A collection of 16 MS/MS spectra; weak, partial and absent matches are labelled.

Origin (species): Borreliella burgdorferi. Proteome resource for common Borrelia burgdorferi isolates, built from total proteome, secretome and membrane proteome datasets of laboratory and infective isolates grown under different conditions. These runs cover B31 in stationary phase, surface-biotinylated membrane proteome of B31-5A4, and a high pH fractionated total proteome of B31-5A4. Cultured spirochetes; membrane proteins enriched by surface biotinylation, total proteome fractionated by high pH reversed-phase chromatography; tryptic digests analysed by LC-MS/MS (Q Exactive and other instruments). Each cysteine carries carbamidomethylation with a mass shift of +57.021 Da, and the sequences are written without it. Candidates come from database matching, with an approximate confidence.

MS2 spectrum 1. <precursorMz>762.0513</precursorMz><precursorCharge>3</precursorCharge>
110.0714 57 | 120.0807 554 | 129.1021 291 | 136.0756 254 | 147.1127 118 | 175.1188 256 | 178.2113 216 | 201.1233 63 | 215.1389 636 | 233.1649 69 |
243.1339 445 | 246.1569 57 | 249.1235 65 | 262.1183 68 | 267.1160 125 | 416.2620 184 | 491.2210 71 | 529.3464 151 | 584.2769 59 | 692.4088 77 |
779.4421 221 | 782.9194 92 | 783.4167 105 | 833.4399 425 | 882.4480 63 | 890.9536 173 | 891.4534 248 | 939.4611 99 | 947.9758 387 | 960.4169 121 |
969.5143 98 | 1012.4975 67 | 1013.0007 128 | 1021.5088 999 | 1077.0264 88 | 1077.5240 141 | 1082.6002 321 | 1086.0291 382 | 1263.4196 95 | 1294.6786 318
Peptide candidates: no confident match

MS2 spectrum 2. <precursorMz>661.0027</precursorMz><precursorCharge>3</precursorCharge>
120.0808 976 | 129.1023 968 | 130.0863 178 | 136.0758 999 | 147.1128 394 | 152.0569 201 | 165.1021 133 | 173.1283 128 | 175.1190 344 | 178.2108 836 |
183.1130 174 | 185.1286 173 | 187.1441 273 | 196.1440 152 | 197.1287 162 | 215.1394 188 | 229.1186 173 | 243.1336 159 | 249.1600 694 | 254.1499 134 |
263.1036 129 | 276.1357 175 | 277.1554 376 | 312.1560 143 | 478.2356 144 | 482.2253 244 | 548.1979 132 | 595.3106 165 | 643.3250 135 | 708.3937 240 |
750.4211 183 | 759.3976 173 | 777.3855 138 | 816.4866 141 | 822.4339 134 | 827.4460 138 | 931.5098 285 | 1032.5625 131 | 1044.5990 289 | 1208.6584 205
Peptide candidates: unassigned

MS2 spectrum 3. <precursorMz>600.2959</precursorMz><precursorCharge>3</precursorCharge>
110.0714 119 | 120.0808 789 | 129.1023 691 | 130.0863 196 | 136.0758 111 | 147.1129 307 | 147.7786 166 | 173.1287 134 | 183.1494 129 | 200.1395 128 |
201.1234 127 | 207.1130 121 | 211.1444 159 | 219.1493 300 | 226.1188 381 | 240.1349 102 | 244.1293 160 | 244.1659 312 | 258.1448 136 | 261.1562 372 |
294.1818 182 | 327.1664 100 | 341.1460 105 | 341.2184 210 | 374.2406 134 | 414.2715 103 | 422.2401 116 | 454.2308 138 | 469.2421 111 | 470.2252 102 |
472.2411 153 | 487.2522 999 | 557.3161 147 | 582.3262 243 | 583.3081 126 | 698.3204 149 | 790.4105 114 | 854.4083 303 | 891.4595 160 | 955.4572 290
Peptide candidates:
1. KEDPFAGLPY[+79.9663]NIINK, probability 0.99
Theoretical neutral mass: 1797.8703 Da
Bonds covered: 6 of 14
Peak labels:
120.0808  immonium F
129.1023  y1-H2O
130.0863  y1-NH3
136.0758  immonium Y
147.1129  y1
240.1349  b2-H2O
244.1293  y2-NH3
244.1659  y4^2
258.1448  b2
261.1562  y2
341.2184  internal-NII
374.2406  y3
469.2421  b9-H2O^2
470.2252  b4

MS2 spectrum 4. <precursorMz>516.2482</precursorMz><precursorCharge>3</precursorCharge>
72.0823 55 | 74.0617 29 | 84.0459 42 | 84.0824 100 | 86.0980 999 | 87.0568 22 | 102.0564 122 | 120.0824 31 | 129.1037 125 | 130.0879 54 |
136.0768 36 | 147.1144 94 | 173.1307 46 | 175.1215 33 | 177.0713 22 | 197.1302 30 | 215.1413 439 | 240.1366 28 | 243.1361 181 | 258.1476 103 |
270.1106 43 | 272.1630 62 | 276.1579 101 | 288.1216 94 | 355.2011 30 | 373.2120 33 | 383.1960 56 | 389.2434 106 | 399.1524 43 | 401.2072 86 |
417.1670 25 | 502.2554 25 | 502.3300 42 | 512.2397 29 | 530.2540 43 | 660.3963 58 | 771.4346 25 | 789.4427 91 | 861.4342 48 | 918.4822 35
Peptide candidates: unassigned

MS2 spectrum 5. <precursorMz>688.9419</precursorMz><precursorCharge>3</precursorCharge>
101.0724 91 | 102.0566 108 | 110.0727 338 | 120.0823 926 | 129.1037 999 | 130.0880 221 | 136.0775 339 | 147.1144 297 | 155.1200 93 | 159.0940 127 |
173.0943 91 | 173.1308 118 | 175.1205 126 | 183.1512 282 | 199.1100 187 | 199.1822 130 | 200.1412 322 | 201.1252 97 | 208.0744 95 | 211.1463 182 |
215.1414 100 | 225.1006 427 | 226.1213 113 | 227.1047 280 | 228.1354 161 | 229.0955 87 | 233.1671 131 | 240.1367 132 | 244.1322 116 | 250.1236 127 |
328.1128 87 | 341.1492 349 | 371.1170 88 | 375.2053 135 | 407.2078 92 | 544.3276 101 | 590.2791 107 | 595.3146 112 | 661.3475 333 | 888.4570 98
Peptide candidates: not identified

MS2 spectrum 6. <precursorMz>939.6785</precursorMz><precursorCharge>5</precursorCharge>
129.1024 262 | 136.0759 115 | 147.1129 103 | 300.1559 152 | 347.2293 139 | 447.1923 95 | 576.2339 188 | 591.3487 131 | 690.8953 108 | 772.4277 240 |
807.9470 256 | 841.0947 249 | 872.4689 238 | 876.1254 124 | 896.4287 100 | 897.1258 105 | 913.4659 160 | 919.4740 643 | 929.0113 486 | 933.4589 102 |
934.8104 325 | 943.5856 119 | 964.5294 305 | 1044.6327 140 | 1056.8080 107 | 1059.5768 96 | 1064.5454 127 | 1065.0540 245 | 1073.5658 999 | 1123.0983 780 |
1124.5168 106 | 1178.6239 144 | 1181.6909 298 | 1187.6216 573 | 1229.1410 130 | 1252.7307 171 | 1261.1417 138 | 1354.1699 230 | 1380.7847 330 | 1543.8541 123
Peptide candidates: no reliable match

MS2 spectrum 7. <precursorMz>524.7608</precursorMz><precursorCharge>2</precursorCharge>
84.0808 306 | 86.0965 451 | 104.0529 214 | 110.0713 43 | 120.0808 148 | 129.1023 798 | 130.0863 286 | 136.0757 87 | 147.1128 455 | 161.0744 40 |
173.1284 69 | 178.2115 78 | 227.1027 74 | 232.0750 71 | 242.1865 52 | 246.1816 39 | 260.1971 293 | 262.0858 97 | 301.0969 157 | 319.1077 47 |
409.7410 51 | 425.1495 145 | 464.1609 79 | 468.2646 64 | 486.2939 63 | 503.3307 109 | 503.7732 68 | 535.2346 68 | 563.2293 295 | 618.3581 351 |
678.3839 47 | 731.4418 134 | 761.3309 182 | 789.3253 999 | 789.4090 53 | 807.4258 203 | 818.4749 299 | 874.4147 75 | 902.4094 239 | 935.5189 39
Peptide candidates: no confident match

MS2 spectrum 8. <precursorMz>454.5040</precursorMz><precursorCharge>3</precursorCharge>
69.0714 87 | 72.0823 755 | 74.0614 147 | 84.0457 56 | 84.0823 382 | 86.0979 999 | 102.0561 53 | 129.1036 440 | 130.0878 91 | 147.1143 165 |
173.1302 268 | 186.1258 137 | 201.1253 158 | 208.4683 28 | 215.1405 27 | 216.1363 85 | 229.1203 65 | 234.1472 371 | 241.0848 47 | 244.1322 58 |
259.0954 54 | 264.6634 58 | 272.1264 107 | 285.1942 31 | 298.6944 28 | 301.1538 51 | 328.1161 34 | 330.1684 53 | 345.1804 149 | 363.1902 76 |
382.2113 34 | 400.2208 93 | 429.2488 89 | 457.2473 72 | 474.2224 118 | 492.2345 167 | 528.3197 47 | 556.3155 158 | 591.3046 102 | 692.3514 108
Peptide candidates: none found

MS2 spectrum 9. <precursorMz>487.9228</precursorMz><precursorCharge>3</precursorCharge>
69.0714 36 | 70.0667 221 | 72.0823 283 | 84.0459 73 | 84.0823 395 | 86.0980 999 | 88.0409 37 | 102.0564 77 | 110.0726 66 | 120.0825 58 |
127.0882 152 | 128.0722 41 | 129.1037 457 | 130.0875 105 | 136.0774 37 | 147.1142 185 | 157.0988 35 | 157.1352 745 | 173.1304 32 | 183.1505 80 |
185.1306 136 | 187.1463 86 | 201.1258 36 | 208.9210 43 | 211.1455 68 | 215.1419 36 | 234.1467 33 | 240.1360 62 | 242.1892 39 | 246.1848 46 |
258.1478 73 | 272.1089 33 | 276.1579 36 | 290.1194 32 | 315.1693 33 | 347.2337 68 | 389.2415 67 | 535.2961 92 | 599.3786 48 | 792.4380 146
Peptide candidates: no confident match

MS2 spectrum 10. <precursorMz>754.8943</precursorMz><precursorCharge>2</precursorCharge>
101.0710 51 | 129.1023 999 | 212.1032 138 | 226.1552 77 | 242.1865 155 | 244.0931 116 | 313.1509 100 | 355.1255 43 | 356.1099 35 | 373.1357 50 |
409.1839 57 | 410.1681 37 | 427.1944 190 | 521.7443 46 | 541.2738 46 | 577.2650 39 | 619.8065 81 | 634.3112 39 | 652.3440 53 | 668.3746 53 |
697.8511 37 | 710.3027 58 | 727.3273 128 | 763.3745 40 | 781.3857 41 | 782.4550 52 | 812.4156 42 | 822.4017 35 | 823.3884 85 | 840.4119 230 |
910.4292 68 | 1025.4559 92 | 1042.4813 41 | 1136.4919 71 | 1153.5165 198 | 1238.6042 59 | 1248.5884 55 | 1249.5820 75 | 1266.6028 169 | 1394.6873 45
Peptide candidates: none found

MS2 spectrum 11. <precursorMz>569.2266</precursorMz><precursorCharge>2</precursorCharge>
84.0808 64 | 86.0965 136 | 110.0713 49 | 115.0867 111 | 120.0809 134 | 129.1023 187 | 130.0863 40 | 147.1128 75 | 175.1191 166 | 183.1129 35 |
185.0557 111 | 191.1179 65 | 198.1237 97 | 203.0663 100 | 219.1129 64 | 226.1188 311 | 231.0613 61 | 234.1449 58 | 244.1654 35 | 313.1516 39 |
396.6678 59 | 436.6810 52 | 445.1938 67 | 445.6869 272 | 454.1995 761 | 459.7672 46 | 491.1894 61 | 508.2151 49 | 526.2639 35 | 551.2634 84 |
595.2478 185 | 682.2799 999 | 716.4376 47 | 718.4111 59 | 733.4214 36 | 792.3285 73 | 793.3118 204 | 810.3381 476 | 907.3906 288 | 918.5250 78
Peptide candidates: unassigned

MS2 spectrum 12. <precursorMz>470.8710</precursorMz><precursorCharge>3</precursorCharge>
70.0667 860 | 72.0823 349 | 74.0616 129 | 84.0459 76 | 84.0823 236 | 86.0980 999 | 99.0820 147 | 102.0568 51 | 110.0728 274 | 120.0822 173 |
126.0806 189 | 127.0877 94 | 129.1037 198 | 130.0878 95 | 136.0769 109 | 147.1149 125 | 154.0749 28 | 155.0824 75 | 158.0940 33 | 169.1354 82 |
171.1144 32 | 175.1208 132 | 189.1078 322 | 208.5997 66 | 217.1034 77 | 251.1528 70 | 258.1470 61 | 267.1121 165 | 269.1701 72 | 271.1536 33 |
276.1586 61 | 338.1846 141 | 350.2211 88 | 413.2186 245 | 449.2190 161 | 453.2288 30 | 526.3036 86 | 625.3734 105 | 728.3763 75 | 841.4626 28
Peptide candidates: not identified

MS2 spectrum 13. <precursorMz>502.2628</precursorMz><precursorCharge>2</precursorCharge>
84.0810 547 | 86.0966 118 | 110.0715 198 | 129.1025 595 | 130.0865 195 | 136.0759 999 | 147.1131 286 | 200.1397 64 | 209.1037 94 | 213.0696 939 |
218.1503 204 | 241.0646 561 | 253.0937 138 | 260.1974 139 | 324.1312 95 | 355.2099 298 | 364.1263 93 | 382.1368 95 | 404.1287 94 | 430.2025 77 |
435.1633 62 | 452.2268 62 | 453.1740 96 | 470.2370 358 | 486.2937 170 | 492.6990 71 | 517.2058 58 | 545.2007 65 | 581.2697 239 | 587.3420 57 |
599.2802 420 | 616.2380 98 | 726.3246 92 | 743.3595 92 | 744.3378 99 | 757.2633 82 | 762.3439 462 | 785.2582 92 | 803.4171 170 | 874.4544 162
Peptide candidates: no reliable match

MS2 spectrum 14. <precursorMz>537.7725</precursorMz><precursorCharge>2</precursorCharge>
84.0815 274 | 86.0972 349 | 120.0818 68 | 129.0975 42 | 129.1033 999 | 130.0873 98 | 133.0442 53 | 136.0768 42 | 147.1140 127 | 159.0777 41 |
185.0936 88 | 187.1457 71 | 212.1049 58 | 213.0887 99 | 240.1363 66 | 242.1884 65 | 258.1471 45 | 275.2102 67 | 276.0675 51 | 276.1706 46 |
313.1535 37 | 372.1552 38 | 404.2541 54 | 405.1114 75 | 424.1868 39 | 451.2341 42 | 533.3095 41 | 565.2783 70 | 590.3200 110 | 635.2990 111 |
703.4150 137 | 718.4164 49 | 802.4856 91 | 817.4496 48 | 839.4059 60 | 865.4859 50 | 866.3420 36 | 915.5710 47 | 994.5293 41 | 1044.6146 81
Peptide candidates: no reliable match

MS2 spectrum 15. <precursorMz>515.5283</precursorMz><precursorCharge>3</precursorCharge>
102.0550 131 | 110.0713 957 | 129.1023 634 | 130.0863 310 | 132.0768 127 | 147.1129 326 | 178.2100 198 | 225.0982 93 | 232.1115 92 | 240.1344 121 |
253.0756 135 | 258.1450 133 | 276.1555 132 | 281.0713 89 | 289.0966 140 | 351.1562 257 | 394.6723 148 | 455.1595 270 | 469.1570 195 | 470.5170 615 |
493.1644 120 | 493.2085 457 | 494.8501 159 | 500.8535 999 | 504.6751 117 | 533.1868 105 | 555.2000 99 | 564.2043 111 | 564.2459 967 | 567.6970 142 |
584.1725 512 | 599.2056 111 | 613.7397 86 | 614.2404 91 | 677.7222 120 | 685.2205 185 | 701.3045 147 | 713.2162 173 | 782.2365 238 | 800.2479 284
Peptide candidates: no peptide assigned

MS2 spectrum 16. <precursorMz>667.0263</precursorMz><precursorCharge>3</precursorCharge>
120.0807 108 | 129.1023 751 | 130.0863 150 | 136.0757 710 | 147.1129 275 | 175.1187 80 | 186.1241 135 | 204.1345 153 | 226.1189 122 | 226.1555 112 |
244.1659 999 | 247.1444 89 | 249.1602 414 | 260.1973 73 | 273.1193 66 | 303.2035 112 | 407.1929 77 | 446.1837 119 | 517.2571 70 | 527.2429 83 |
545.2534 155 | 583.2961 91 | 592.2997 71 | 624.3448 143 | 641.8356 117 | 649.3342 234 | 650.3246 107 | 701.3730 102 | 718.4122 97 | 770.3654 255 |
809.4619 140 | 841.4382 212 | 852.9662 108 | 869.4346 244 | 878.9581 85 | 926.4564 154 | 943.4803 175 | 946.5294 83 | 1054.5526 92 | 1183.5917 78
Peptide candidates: no confident match